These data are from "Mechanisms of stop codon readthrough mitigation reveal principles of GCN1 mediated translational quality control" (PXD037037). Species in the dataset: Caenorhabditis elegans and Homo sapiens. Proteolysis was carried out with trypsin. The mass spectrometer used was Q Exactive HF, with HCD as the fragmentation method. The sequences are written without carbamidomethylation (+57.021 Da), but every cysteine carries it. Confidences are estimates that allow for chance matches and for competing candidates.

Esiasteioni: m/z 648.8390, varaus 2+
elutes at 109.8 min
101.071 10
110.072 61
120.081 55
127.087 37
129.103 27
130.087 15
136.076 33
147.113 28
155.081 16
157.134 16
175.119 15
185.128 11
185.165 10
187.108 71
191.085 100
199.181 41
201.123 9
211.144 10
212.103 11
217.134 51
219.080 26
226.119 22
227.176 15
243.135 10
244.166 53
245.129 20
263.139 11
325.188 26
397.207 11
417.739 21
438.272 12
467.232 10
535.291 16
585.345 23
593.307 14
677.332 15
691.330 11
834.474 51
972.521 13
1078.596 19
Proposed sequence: M[Oxidation]APFPQVISYK
Confidence: 0.90
Modifications: oxidation on M1 | Chemical formula: C61H93N13O16S | Monoisotopic mass: 1295.6584 Da | Explained intensity: 44% | Backbone bonds with an ion: 4 of 10 | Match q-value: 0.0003 | Source protein: Uncharacterized protein C45G9.5 (C45G9.5, Q09278) | Location: 69-79 | Taxon: Caenorhabditis elegans | Precursor neutral mass: 1295.663 Da | Order not fixed by the main ion series: M1-A2, P3-F4, P5-I8, S9-Y10
Identified fragments:
y1: 147.113
y3: 397.207
y7: 834.474
y7^2+: 417.739
y9: 1078.596
b2: 219.080
y1-H2O: 129.103
y1-NH3: 130.087
b2-CH4SO: 155.081
a2: 191.085
int PQV: 325.188
int PQVI: 438.272
imm Q: 101.071
imm F: 120.081
imm Y: 136.076